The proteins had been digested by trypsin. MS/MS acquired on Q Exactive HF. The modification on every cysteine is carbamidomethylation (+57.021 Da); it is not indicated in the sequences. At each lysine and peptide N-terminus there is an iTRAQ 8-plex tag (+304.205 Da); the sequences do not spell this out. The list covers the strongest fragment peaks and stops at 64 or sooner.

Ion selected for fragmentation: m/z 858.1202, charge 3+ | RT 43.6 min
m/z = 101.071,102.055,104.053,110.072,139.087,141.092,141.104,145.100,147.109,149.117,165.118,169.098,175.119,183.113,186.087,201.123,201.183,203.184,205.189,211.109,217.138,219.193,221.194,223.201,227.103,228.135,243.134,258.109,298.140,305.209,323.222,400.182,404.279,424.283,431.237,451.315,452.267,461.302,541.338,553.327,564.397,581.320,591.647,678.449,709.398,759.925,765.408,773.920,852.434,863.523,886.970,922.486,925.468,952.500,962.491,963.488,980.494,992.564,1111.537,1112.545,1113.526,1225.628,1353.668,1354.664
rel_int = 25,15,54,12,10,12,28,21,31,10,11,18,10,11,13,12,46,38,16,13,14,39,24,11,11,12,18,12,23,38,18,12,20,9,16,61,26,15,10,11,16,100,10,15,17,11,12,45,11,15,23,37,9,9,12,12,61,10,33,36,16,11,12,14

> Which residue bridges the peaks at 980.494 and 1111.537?
Here the gap is 131.043, a match for methionine (M) with its residue mass of 131.040.

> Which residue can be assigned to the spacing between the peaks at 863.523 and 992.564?
gap=129.041; residue=glutamate (E); residue mass=129.043

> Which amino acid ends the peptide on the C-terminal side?
Lysine, K.

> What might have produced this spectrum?
FEPSSQMIEVQEGQNLK, almost certain

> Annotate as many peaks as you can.
101.071 (imm Q) | 102.055 (imm E) | 104.053 (imm M) | 305.209 (tag ion) | 400.182 (internal PSSQ) | 424.283 (a1) | 451.315 (y1) | 553.327 (a2) | 564.397 (y2) | 581.320 (b2) | 678.449 (y3) | 765.408 (b4) | 852.434 (b5) | 863.523 (y5) | 952.500 (a6) | 962.491 (b6-H2O) | 963.488 (b6-H2O 13C) | 980.494 (b6) | 992.564 (y6) | 1111.537 (b7) | 1112.545 (b7 13C) | 1353.668 (b9) | 1354.664 (b9 13C)

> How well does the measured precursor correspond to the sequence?
The expected m/z is 858.1227, making the error -3.0 ppm.

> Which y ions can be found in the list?
y1, y2, y3, y5 and y6.

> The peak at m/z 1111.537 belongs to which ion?
m/z 1111.537 = b7; the first 7 residues (FEPSSQM), charge 1+.

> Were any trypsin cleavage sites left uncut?
The peptide contains none.